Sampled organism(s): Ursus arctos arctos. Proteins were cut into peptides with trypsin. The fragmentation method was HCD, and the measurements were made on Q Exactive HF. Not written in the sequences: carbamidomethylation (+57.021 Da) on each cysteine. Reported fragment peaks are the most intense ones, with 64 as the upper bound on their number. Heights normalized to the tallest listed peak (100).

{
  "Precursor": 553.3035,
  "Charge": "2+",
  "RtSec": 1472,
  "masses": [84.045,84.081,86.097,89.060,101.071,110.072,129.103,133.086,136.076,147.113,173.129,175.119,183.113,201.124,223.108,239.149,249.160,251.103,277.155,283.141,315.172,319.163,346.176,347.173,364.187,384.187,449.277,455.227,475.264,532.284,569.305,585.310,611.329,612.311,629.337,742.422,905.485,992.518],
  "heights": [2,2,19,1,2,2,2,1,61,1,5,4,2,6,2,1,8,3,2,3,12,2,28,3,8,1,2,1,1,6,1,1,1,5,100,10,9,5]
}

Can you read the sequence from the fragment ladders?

The neutral mass calculated from the precursor m/z 553.3035 and charge 2+ is 1104.592 Da.

y ladder as read from the C-terminus, with water plus a proton (19.018) as the base:
y1 175.119: +156.101 = R
y ion 475.264: +300.145 = unidentified residues
y ion 532.284: +57.020 = G
y ion 629.337: +97.053 = P
y ion 742.422: +113.085 = L/I
y ion 905.485: +163.063 = Y
y ion 992.518: +87.033 = S
Gap from the last y ion to MH+: 113.08 = L/I

b-ion ladder, read starting at the N-terminus, from a single proton (1.007):
b2 201.124: +200.117 = a gap (could be L/I + S, or T + V, in either order)
b3 364.187: +163.063 = Y

So far the sequence reads LSYLPG(300.145 Da)R, with masses in place of the unread parts. L = Leu or Ile.

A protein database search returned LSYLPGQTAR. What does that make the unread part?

QTA weighs 300.143, for the gap of 300.145.
Whole peptide: calculated 1104.593 Da, measured 1104.592.

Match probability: 99%
Explained peaks: 175.12 is y1 | 475.26 is y4 | 532.28 is y5 | 629.34 is y6 | 315.17 is y6^2 | 742.42 is y7 | 905.49 is y8 | 992.52 is y9 | 201.12 is b2 | 364.19 is b3 | 611.33 is y6-H2O | 612.31 is y6-NH3 | 183.11 is b2-H2O | 346.18 is b3-H2O | 173.13 is a2 | 223.11 is internal SY-CO | 249.16 is internal YL-CO | 251.10 is internal SY | 277.16 is internal YL | 283.14 is internal PGQ | 384.19 is internal PGQT | 455.23 is internal PGQTA | 84.05 is Q-NH3 immonium | 86.10 is L/I immonium | 101.07 is Q immonium | 136.08 is Y immonium